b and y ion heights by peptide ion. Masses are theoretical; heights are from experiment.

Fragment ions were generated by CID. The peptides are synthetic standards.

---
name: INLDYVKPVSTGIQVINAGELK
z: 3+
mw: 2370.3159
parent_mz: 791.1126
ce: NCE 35
ions:
- [228.134, 10, "b2"]
- [260.197, 40, "y2"]
- [341.218, 30, "b3"]
- [372.716, 20, "y7++"]
- [389.239, 130, "y3"]
- [422.250, 20, "y8++"]
- [446.261, 120, "y4"]
- [456.245, 30, "b4"]
- [486.280, 100, "y9++"]
- [517.298, 110, "y5"]
- [521.800, 20, "b9++"]
- [542.822, 30, "y10++"]
- [571.332, 40, "y11++"]
- [615.840, 10, "b11++"]
- [619.309, 80, "b5"]
- [621.856, 40, "y12++"]
- [631.341, 380, "y6"]
- [644.351, 90, "b12++"]
- [665.372, 60, "y13++"]
- [700.893, 330, "b13++"]
- [714.906, 40, "y14++"]
- [718.377, 300, "b6"]
- [744.425, 999, "y7"]
- [763.433, 220, "y15++"]
- [764.922, 310, "b14++"]
- [814.456, 539, "b15++"]
- [827.480, 200, "y16++"]
- [843.493, 539, "y8"]
- [846.472, 110, "b7"]
- [870.998, 90, "b16++"]
- [877.015, 180, "y17++"]
- [928.020, 90, "b17++"]
- [943.525, 30, "b8"]
- [958.546, 170, "y18++"]
- [963.538, 190, "b18++"]
- [971.552, 579, "y9"]
- [992.049, 390, "b19++"]
- [1016.060, 250, "y19++"]
- [1042.593, 80, "b9"]
- [1056.570, 290, "b20++"]
- [1072.602, 390, "y20++"]
- [1084.636, 40, "y10"]
- [1113.112, 100, "b21++"]
- [1129.625, 110, "b10"]
- [1141.658, 40, "y11"]
- [1230.673, 40, "b11"]
- [1287.694, 70, "b12"]
- [1400.778, 140, "b13"]

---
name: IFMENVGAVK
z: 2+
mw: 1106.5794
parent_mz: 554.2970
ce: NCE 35
ions:
- [246.181, 20, "y2"]
- [261.160, 330, "b2"]
- [317.218, 30, "y3"]
- [374.240, 90, "y4"]
- [392.200, 40, "b3"]
- [424.221, 120, "y8++"]
- [473.308, 40, "y5"]
- [497.755, 130, "y9++"]
- [521.243, 40, "b4"]
- [587.351, 120, "y6"]
- [635.286, 20, "b5"]
- [716.394, 300, "y7"]
- [734.354, 30, "b6"]
- [791.376, 20, "b7"]
- [847.434, 999, "y8"]
- [862.413, 20, "b8"]
- [961.481, 50, "b9"]
- [994.503, 130, "y9"]

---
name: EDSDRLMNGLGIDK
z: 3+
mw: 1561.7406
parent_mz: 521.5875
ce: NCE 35
ions:
- [216.626, 40, "y4++"]
- [245.077, 40, "b2"]
- [262.140, 40, "y2"]
- [273.168, 20, "y5++"]
- [302.122, 30, "b5++"]
- [332.109, 10, "b3"]
- [358.701, 170, "y7++"]
- [375.224, 40, "y3"]
- [424.184, 80, "b7++"]
- [432.245, 400, "y4"]
- [447.136, 80, "b4"]
- [480.763, 20, "y9++"]
- [481.206, 30, "b8++"]
- [509.717, 999, "b9++"]
- [545.329, 60, "y5"]
- [558.813, 40, "y10++"]
- [566.259, 30, "b10++"]
- [594.769, 20, "b11++"]
- [602.351, 170, "y6"]
- [603.237, 80, "b5"]
- [616.327, 40, "y11++"]
- [651.311, 60, "b12++"]
- [659.843, 150, "y12++"]
- [708.825, 20, "b13++"]
- [716.321, 430, "b6"]
- [717.356, 230, "y13++"]
- [847.361, 50, "b7"]

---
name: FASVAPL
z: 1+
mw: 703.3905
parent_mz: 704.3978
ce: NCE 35
ions:
- [219.113, 12, "b2"]
- [229.155, 95, "y2"]
- [300.192, 95, "y3"]
- [399.260, 12, "y4"]
- [405.213, 36, "b4"]
- [476.250, 999, "b5"]
- [486.292, 36, "y5"]
- [557.329, 24, "y6"]
- [573.303, 48, "b6"]

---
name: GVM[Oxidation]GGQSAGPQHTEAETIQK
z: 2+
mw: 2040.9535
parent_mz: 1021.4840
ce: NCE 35
ions:
- [388.255, 83, "y3"]
- [489.303, 291, "y4"]
- [546.234, 83, "b6"]
- [618.346, 125, "y5"]
- [633.266, 42, "b7"]
- [669.836, 83, "y12++"]
- [689.383, 333, "y6"]
- [704.303, 83, "b8"]
- [748.871, 83, "y14++"]
- [761.325, 83, "b9"]
- [818.425, 208, "y7"]
- [827.860, 83, "b17++"]
- [841.411, 42, "y16++"]
- [858.377, 42, "b10"]
- [869.921, 333, "y17++"]
- [884.402, 42, "b18++"]
- [919.473, 375, "y8"]
- [943.439, 333, "y18++"]
- [948.431, 125, "b19++"]
- [986.436, 125, "b11"]
- [1056.532, 333, "y9"]
- [1123.495, 166, "b12"]
- [1224.543, 83, "b13"]
- [1281.643, 416, "y11"]
- [1338.665, 999, "y12"]
- [1353.585, 166, "b14"]
- [1409.702, 291, "y13"]
- [1424.622, 125, "b15"]
- [1496.734, 208, "y14"]
- [1553.665, 250, "b16"]
- [1654.713, 83, "b17"]
- [1767.797, 291, "b18"]

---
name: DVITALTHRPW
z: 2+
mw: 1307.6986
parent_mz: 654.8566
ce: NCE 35
ions:
- [205.097, 166, "y1"]
- [302.150, 666, "y2"]
- [440.743, 166, "y7++"]
- [458.251, 333, "y3"]
- [491.267, 500, "y8++"]
- [504.285, 166, "b9++"]
- [547.809, 833, "y9++"]
- [552.812, 833, "b10++"]
- [595.310, 833, "y4"]
- [597.343, 500, "y10++"]
- [613.356, 166, "b6"]
- [696.358, 999, "y5"]
- [809.442, 833, "y6"]
- [851.462, 166, "b8"]
- [880.479, 999, "y7"]
- [981.526, 500, "y8"]
- [1007.563, 833, "b9"]
- [1104.616, 333, "b10"]

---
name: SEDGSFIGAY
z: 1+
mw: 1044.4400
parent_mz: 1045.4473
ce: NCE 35
ions:
- [332.109, 27, "b3"]
- [389.130, 110, "b4"]
- [423.224, 110, "y4"]
- [476.162, 27, "b5"]
- [570.292, 178, "y5"]
- [623.231, 164, "b6"]
- [657.324, 137, "y6"]
- [714.346, 41, "y7"]
- [736.315, 534, "b7"]
- [793.336, 150, "b8"]
- [829.373, 150, "y8"]
- [864.373, 999, "b9"]

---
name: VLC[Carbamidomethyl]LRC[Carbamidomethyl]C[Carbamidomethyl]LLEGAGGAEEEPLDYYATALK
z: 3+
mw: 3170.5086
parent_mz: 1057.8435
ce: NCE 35
ions:
- [432.282, 30, "y4"]
- [503.319, 30, "y5"]
- [529.282, 10, "y9++"]
- [538.264, 20, "b8++"]
- [577.808, 80, "y10++"]
- [594.806, 20, "b9++"]
- [642.376, 30, "b5"]
- [659.327, 40, "b10++"]
- [666.382, 80, "y6"]
- [687.838, 20, "b11++"]
- [723.357, 40, "b12++"]
- [751.867, 40, "b13++"]
- [771.372, 40, "y13++"]
- [780.378, 110, "b14++"]
- [802.406, 50, "b6"]
- [806.891, 50, "y14++"]
- [815.897, 100, "b15++"]
- [829.445, 100, "y7"]
- [835.401, 40, "y15++"]
- [863.912, 70, "y16++"]
- [880.418, 170, "b16++"]
- [899.431, 50, "y17++"]
- [927.941, 90, "y18++"]
- [944.472, 230, "y8"]
- [962.437, 50, "b7"]
- [992.463, 160, "y19++"]
- [1009.461, 629, "b18++"]
- [1049.005, 20, "y20++"]
- [1075.521, 90, "b8"]
- [1105.547, 50, "y21++"]
- [1114.529, 40, "b20++"]
- [1154.609, 999, "y10"]
- [1172.042, 60, "b21++"]
- [1185.562, 20, "y22++"]
- [1188.605, 130, "b9"]
- [1253.574, 60, "b22++"]
- [1265.577, 40, "y23++"]
- [1283.652, 310, "y11"]
- [1317.648, 200, "b10"]
- [1335.106, 20, "b23++"]
- [1343.628, 30, "y24++"]
- [1370.624, 60, "b24++"]
- [1374.669, 50, "b11"]
- [1400.170, 20, "y25++"]
- [1412.694, 270, "y12"]
- [1421.148, 60, "b25++"]
- [1445.706, 170, "b12"]
- [1456.667, 40, "b26++"]
- [1480.185, 20, "y26++"]
- [1502.728, 50, "b13"]
- [1513.209, 50, "b27++"]
- [1541.737, 150, "y13"]
- [1559.749, 30, "b14"]
- [1612.774, 30, "y14"]
- [1630.786, 30, "b15"]
- [1669.796, 30, "y15"]
- [1726.817, 50, "y16"]
- [1759.829, 10, "b16"]
- [1854.876, 10, "y18"]

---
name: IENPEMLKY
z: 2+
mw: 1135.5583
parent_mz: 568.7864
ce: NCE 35
ions:
- [182.081, 651, "y1"]
- [243.134, 70, "b2"]
- [310.176, 186, "y2"]
- [357.177, 325, "b3"]
- [423.260, 186, "y3"]
- [447.723, 256, "y7++"]
- [478.250, 23, "b8++"]
- [512.244, 23, "y8++"]
- [780.396, 604, "y6"]
- [894.439, 999, "y7"]
- [955.492, 70, "b8"]